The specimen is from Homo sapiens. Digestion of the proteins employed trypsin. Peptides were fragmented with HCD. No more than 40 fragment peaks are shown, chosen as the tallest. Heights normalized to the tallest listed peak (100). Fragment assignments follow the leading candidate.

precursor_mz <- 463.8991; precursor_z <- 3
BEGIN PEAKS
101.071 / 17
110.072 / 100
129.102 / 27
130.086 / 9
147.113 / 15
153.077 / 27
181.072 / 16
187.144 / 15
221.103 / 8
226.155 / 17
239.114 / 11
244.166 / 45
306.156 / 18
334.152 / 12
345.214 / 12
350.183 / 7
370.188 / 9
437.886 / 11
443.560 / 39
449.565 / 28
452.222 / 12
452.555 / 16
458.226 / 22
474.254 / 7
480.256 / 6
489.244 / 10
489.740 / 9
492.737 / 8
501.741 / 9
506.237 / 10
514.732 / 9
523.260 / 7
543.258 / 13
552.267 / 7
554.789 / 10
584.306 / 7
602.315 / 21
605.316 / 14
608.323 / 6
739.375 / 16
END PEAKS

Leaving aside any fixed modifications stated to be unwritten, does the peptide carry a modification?
Yes. Modification list: carbamylation on the N-terminus.

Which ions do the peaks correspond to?
101.07 [imm. Q]; 110.07 [imm. H]; 129.10 [y1-H2O+]; 130.09 [y1-NH3+]; 147.11 [y1+]; 153.08 [a1+]; 181.07 [b1+]; 226.16 [y2-H2O+]; 244.17 [y2+]; 345.21 [y3+]; 370.19 [y6++]; 458.23 [precursor-NH3+++]; 474.25 [y4+]; 489.24 [y8-H2O++]; 489.74 [y8-NH3++]; 506.24 [b4-NH3+]; 514.73 [b8-NH3++]; 523.26 [b4+]; 554.79 [y9++]; 584.31 [y5-H2O+]; 602.32 [y5+]; 605.32 [y10++]; 739.38 [y6+]

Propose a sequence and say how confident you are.
1) [Carbamyl]-HTLQQHQETPK - 99%